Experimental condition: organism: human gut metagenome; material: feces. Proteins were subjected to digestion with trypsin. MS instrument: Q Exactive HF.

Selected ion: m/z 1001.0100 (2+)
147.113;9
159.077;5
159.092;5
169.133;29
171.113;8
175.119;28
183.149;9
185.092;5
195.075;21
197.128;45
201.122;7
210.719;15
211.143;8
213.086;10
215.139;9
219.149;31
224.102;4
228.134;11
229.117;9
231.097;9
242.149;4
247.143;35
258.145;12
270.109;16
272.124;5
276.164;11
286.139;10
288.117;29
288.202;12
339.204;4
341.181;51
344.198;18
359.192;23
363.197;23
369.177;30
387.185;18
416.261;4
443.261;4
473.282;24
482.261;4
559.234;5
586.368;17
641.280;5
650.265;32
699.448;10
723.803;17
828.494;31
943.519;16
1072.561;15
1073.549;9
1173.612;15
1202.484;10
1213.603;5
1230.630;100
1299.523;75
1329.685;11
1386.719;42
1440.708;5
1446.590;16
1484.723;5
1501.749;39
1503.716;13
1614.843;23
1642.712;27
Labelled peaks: 159.077 (internal-TG), 171.113 (internal-LG), 175.119 (y1), 201.122 (internal-ID-CO), 213.086 (b2-H2O), 229.117 (internal-ID), 231.097 (b2), 242.149 (internal-QI), 258.145 (internal-TGV), 270.109 (b3-H2O), 272.124 (internal-DGV), 286.139 (internal-IDG), 288.117 (b3), 288.202 (y2), 359.192 (a4), 369.177 (b4-H2O), 387.185 (b4), 416.261 (y3), 473.282 (y4), 482.261 (b5-H2O), 586.368 (y5), 699.448 (y6), 828.494 (y7), 943.519 (y8), 1072.561 (y9), 1173.612 (y10), 1213.603 (y11-NH3), 1230.630 (y11), 1329.685 (y12), 1386.719 (y13), 1484.723 (y14-NH3), 1501.749 (y14), 1614.843 (y15)
Proposed peptide: ETGVIDGVGTEDEILGQIR (0.95)
Modifications: none
Chemical formula: C84H141N23O33
Calculated mass: 2000.0062 Da
Precursor error: -0.4 ppm
Intensity explained: 51%
Backbone bonds with an ion: 17 of 18
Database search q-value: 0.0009
Precursor neutral mass: 2000.005 Da